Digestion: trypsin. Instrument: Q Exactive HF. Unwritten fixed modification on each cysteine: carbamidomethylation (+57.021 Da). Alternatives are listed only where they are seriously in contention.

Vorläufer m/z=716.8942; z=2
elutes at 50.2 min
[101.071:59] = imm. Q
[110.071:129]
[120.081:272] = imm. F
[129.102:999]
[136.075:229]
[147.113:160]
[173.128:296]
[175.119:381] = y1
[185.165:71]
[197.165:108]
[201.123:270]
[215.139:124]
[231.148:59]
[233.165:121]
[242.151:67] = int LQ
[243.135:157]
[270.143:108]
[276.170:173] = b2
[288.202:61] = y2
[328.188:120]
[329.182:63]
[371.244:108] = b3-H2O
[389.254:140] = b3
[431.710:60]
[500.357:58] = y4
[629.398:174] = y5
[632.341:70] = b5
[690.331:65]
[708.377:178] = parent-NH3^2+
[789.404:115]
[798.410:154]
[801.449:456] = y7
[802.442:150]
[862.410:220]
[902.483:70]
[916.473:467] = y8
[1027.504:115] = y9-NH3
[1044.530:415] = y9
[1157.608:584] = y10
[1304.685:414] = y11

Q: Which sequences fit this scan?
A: KFLQDGDEVIIR, near certain